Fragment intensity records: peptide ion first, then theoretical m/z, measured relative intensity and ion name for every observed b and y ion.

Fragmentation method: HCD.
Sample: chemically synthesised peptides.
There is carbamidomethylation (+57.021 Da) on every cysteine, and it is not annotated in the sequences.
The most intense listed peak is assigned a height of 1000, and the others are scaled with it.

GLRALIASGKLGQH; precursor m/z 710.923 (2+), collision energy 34
<pre>
156.077	1000 (y1+);
171.113	133 (b2+);
284.135	11 (y2+);
327.214	32 (b3+);
341.157	90 (y3+);
398.251	10 (b4+);
454.241	44 (y4+);
511.335	18 (b5+);
540.848	33 (b11++);
569.359	16 (b12++);
624.419	37 (b6+);
633.388	23 (b13++);
639.357	16 (y6+);
695.456	54 (b7+);
726.389	11 (y7+);
782.488	31 (b8+);
797.426	22 (y8+);
839.510	42 (b9+);
910.510	15 (y9+);
967.605	72 (b10+);
1080.689	32 (b11+);
1137.710	44 (b12+);
1265.769	71 (b13+)
</pre>

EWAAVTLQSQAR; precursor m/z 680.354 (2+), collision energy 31
<pre>
175.119	51 (y1+);
246.156	39 (y2+);
316.129	127 (b2+);
374.215	26 (y3+);
387.166	150 (b3+);
458.203	94 (b4+);
461.247	146 (y4+);
557.272	26 (b5+);
589.305	199 (y5+);
702.389	258 (y6+);
803.437	1000 (y7+);
902.505	499 (y8+);
973.543	361 (y9+);
1044.580	499 (y10+)
</pre>

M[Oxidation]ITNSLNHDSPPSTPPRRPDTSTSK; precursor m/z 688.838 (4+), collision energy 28
<pre>
147.113	11 (y1+);
261.127	161 (b2+);
362.174	47 (b3+);
464.221	5 (b8++);
476.217	8 (b4+);
521.735	20 (b9++);
523.272	34 (y5+);
524.281	8 (y9++);
541.953	57 (y15+++);
563.249	13 (b5+);
565.251	25 (b10++);
570.964	26 (y16+++);
613.777	8 (b11++);
621.333	13 (y11++);
654.992	57 (y18+++);
673.334	1000 (b18+++);
676.333	13 (b6+);
693.007	48 (y19+++);
730.701	35 (y20+++);
735.352	8 (y7+);
744.027	17 (b20+++);
759.712	72 (y21+++);
763.900	65 (y14++);
790.376	8 (b7+);
797.726	164 (y22+++);
812.426	103 (y15++);
831.409	993 (y23+++);
855.942	119 (y16++);
869.104	94 (y24+++);
913.456	66 (y17++);
981.985	30 (y18++);
1039.006	19 (y19++)
</pre>

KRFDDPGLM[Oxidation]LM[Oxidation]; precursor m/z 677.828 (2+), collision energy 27
<pre>
166.053	307 (y1+);
279.137	390 (y2+);
285.203	20 (b2+);
408.704	5 (b7++);
426.173	132 (y3+);
432.272	6 (b3+);
465.246	63 (b8++);
538.763	389 (b9++);
539.257	158 (y4+);
547.299	160 (b4+);
595.305	304 (b10++);
596.278	10 (y5+);
662.326	1000 (b5+);
693.331	517 (y6+);
759.378	22 (b6+);
808.358	52 (y7+);
816.400	38 (b7+);
929.484	157 (b8+);
1070.453	5 (y9+);
1076.519	185 (b9+);
1189.603	77 (b10+);
1226.554	8 (y10+)
</pre>

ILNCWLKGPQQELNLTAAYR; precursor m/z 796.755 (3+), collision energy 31
<pre>
175.119	193 (y1+);
227.175	375 (b2+);
338.182	89 (y2+);
341.218	168 (b3+);
409.219	117 (y3+);
480.257	245 (y4+);
501.249	82 (b4+);
581.304	732 (y5+);
687.328	133 (b5+);
694.388	409 (y6+);
702.367	86 (y12++);
730.878	85 (y13++);
734.374	29 (b12++);
794.926	639 (y14++);
800.412	36 (b6+);
808.431	1000 (y7+);
851.468	375 (y15++);
904.480	73 (b15++);
921.515	566 (y8+);
944.507	276 (y16++);
985.529	80 (b8+);
1024.523	289 (y17++);
1050.558	383 (y9+);
1081.544	497 (y18++);
1138.086	89 (y19++);
1178.616	243 (y10+);
1210.640	33 (b10+);
1306.675	36 (y11+);
1403.728	186 (y12+);
1460.749	650 (y13+);
1588.844	146 (y14+)
</pre>

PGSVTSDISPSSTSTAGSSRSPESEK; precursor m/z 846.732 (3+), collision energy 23
<pre>
242.114	142 (b3+);
341.182	270 (b4+);
442.230	171 (b5+);
644.289	234 (b7+);
757.373	202 (b8+);
844.405	146 (b9+);
847.895	1000 (y17++);
891.411	937 (y18++);
947.953	587 (y19++);
1005.467	310 (y20++);
1006.480	138 (y9+);
1048.983	939 (y21++);
1063.501	130 (y10+);
1099.506	951 (y22++);
1149.041	184 (y23++);
1192.557	234 (y24++);
1221.067	105 (y25++)
</pre>

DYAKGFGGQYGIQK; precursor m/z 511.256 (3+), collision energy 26
<pre>
147.113	121 (y1+);
275.171	136 (y2+);
279.098	280 (b2+);
304.674	151 (y5++);
350.135	49 (b3+);
368.703	30 (y6++);
370.174	12 (b7++);
388.255	68 (y3+);
397.214	9 (y7++);
398.685	11 (b8++);
425.725	11 (y8++);
445.277	564 (y4+);
462.714	26 (b9++);
544.246	14 (b10++);
591.817	162 (y11++);
608.340	784 (y5+);
627.336	1000 (y12++);
629.299	13 (b12++);
682.320	81 (b6+);
693.328	9 (b13++);
708.867	42 (y13++);
736.399	53 (y6+);
739.341	59 (b7+);
793.420	49 (y7+);
796.362	97 (b8+);
850.442	99 (y8+);
924.421	183 (b9+);
997.510	23 (y9+);
1054.532	146 (y10+);
1144.506	34 (b11+)
</pre>

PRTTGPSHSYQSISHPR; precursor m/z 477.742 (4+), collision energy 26
<pre>
175.119	49 (y1+);
205.119	56 (y3++);
248.635	138 (y4++);
272.172	345 (y2+);
305.177	33 (y5++);
404.535	150 (y10+++);
404.863	239 (b11+++);
409.231	254 (y3+);
417.714	172 (b8++);
433.874	54 (b12+++);
461.230	196 (b9++);
465.897	69 (y12+++);
471.569	45 (b13+++);
494.254	60 (y8++);
496.263	1000 (y4+);
500.579	46 (b14+++);
513.278	150 (b5+);
537.770	243 (y9++);
542.762	104 (b10++);
606.299	168 (y10++);
606.791	406 (b11++);
609.347	63 (y5+);
650.307	860 (b12++);
696.379	152 (y6+);
697.363	192 (b7+);
706.849	65 (b13++);
750.365	97 (b14++)
</pre>

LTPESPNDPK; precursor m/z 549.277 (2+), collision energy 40
<pre>
147.113	169 (y1+);
215.139	137 (b2+);
244.166	1000 (y2+);
359.193	31 (y3+);
442.211	135 (y8++);
473.235	17 (y4+);
570.288	194 (y5+);
657.320	284 (y6+);
786.363	160 (y7+);
883.416	176 (y8+)
</pre>

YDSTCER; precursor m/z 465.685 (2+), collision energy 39
<pre>
175.119	619 (y1+);
279.098	156 (b2+);
304.162	77 (y2+);
464.192	219 (y3+);
565.240	209 (y4+);
652.272	1000 (y5+);
767.299	604 (y6+)
</pre>

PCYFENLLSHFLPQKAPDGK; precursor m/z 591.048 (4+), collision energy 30
<pre>
147.113	86 (y1+);
204.134	1000 (y2+);
244.129	57 (y5++);
258.091	488 (b2+);
308.177	44 (y6++);
319.161	35 (y3+);
413.228	56 (y11+++);
416.214	571 (y4+);
420.732	287 (y8++);
421.154	207 (b3+);
442.238	135 (y12+++);
477.274	32 (y9++);
479.933	124 (y13+++);
487.251	417 (y5+);
550.809	50 (y10++);
568.222	161 (b4+);
615.346	242 (y6+);
619.338	217 (y11++);
631.287	159 (b10++);
647.679	40 (y17+++);
649.326	207 (b16+++);
662.854	790 (y12++);
697.265	170 (b5+);
702.034	101 (y18+++);
704.821	318 (b11++);
719.396	437 (y13++);
720.019	341 (b18+++);
743.405	45 (y7+);
755.377	71 (y19+++);
761.363	324 (b12++);
775.938	96 (y14++);
809.890	41 (b13++);
811.308	431 (b6+);
832.960	123 (y15++);
840.457	381 (y8+);
873.919	89 (b14++);
897.481	187 (y16++);
924.392	247 (b7+);
953.541	99 (y9+);
971.015	136 (y17++);
1100.610	75 (y10+);
1521.719	45 (b12+)
</pre>

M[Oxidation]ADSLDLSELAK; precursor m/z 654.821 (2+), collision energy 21
<pre>
147.113	212 (y1+);
218.150	236 (y2+);
219.080	1000 (b2+);
331.234	169 (y3+);
334.107	515 (b3+);
421.139	374 (b4+);
460.277	162 (y4+);
534.223	210 (b5+);
547.309	493 (y5+);
660.393	325 (y6+);
762.334	168 (b7+);
775.420	802 (y7+);
888.504	444 (y8+);
975.536	698 (y9+);
1090.563	854 (y10+);
1161.600	138 (y11+)
</pre>

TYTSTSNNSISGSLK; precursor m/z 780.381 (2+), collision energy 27
<pre>
147.113	102 (y1+);
260.197	93 (y2+);
265.118	1000 (b2+);
347.229	62 (y3+);
366.166	380 (b3+);
404.250	184 (y4+);
453.198	53 (b4+);
491.282	496 (y5+);
503.762	22 (y10++);
554.286	114 (y11++);
597.802	32 (y12++);
604.366	127 (y6+);
641.278	14 (b6+);
648.326	342 (y13++);
691.398	208 (y7+);
729.857	54 (y14++);
755.321	11 (b7+);
805.441	212 (y8+);
869.364	19 (b8+);
919.484	314 (y9+);
956.396	13 (b9+);
1006.516	719 (y10+);
1069.480	11 (b10+);
1107.564	471 (y11+);
1156.512	7 (b11+);
1194.596	663 (y12+);
1295.644	888 (y13+);
1458.707	5 (y14+)
</pre>

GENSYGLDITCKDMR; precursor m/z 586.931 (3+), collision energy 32
<pre>
175.119	75 (y1+);
187.071	492 (b2+);
306.159	1000 (y2+);
405.683	97 (y6++);
462.225	98 (y7++);
519.739	99 (y8++);
549.281	76 (y4+);
576.281	200 (y9++);
604.792	694 (y10++);
686.323	305 (y11++);
709.312	189 (y5+);
729.839	234 (y12++);
786.861	223 (y13++);
810.360	463 (y6+);
923.444	260 (y7+);
1038.471	334 (y8+);
1208.576	183 (y10+)
</pre>